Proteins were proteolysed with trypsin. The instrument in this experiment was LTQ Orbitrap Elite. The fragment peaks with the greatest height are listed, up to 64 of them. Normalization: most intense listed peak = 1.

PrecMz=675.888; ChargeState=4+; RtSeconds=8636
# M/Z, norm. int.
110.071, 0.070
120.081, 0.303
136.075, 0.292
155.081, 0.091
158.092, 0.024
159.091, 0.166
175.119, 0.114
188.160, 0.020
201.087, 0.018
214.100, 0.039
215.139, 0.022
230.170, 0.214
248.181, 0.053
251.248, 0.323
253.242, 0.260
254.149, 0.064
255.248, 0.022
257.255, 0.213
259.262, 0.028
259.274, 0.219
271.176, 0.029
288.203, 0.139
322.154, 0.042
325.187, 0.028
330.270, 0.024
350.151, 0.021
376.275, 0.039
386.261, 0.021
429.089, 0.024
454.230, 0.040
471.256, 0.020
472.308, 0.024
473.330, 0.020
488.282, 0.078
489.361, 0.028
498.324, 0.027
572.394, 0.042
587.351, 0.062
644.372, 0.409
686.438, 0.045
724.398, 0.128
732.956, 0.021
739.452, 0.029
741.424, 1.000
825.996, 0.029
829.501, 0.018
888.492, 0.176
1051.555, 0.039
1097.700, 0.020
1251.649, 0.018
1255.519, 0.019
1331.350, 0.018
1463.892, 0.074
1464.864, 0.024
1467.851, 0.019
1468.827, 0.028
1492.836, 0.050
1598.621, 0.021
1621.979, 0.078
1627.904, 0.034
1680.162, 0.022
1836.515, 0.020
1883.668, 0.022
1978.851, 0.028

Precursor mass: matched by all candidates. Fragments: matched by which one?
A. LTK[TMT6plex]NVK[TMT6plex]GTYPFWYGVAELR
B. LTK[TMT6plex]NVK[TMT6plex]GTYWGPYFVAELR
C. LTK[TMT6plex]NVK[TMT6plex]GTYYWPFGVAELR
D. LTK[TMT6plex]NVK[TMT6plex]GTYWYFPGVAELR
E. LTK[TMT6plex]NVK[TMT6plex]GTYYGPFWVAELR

(D)

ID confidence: 0.99
Assignments:
m/z 175.12: y1+
m/z 288.20: y2+
m/z 488.28: y4+
m/z 587.35: y5+
m/z 644.37: y6+
m/z 741.42: y7+
m/z 888.49: y8+
m/z 1051.56: y9+
m/z 215.14: b2+
m/z 572.39: b3+
m/z 686.44: b4+
m/z 1463.89: b9+
m/z 158.09: y1-NH3+
m/z 271.18: y2-NH3+
m/z 471.26: y4-NH3+
m/z 724.40: y7-NH3+
m/z 155.08: int. PG
m/z 201.09: int. AE
m/z 254.15: int. PGV
m/z 322.15: int. YW-CO
m/z 325.19: int. PGVA
m/z 350.15: int. YW
m/z 454.23: int. PGVAE
m/z 472.31: int. K[TMT6plex]N
m/z 120.08: imm F
m/z 136.08: imm Y
m/z 159.09: imm W
m/z 230.17: tag ion